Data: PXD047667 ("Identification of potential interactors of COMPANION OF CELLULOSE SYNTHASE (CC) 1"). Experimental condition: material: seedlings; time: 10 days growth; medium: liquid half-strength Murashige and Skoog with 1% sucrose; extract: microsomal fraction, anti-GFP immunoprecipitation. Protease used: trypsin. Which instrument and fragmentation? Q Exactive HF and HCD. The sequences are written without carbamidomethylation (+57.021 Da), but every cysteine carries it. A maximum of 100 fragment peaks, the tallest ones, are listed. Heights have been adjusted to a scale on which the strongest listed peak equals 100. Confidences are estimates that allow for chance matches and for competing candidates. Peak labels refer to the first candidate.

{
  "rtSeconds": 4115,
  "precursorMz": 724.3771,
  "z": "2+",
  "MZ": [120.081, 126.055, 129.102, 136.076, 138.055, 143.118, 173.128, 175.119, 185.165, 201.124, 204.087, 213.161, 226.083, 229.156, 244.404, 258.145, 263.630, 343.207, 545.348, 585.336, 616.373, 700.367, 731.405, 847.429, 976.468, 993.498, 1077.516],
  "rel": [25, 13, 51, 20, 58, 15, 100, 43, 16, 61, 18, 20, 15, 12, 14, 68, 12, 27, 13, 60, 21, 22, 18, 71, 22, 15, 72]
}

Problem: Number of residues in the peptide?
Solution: 13 residues long.

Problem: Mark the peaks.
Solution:
175.119 → y1 +R
343.207 → y3 +PA
585.336 → y5 +IE
700.367 → y6 +D
847.429 → y7 +F
976.468 → y8 +E
1077.516 → y9 +T
201.124 → b2 +SL
258.145 → b3 +G
173.128 → a2
120.081 → immonium F

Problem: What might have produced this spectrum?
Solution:
#1 SLGLTEFDIEPAR: very strong, 99%

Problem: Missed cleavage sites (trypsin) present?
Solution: None were missed.

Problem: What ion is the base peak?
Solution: Identity of m/z 173.128: a2 - the first 2 residues (SL), charge 1+, minus CO.

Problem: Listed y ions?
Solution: y1, y3, y5, y6, y7, y8 and y9.

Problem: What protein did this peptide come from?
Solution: 3-ketoacyl-CoA synthase 19 (KCS19, Q9LZ72), residues 356 to 368; it is shared, with other genes numbering 2.